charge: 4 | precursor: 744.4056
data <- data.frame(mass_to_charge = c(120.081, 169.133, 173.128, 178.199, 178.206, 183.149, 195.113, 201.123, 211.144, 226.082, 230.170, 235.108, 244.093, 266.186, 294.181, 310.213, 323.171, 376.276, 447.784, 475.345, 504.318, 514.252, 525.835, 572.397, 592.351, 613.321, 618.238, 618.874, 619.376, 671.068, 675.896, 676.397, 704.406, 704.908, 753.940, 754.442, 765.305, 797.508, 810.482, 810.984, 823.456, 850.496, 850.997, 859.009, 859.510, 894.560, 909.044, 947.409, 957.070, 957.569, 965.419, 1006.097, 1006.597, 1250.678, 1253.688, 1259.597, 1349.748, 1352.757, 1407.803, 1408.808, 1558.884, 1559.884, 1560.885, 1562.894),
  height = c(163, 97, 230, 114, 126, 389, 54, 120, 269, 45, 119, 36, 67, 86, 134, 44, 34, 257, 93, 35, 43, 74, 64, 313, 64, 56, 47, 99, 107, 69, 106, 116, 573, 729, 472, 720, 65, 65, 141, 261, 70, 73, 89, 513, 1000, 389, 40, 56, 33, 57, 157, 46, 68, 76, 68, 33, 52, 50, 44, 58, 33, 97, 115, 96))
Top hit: SLFSSAENEPPVPLVGNWRPPQPVK[TMT6plex] (confidence 99%)
Modified residues: a TMT 6/10/11-plex tag on K25
Elemental formula: C134[13C]4H213N34[15N]O38
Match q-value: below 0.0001
Protein match: Carbonic anhydrase 3 (Ca3, P16015)
Order taken from the database: S1-L2, F3-E9, P11-V12, P21-Q22
Fragment ions: imm(F) = 120.081, a2 = 173.128, b2 = 201.123, cleaved tag = 230.170, int PPV = 294.181, int VPL = 310.213, int PPQ = 323.171, y1 = 376.276, y6 2+ = 447.784, y2 = 475.345, int PPVPL = 504.318, int GNWR = 514.252, y7 2+ = 525.835, y3 = 572.397, y8 2+ = 618.874, y8 2+ isotope = 619.376, y9 2+ = 675.896, y9 2+ isotope = 676.397, y10 2+ = 704.406, y10 2+ isotope = 704.908, y11 2+ = 753.940, y11 2+ isotope = 754.442, y5 = 797.508, y12 2+ = 810.482, y12 2+ isotope = 810.984, y13-NH3 2+ = 850.496, y13-NH3 2+ isotope = 850.997, y13 2+ = 859.009, y13 2+ isotope = 859.510, y6 = 894.560, b9-H2O = 947.409, y15 2+ = 957.070, y15 2+ isotope = 957.569, b9 = 965.419, y10 = 1407.803, y10 isotope = 1408.808

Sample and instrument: The specimen is from Mus musculus. Recorded for this sample: run type: fraction series; material: liver; genotype: Hlcs floxed; time: 24 h fasted; tmt mix: eGFP-injected control and iCre-injected Hlcs liver knockout; fraction: 24. enzyme=trypsin. The fragmentation method was HCD, and the measurements were made on Orbitrap Fusion Lumos.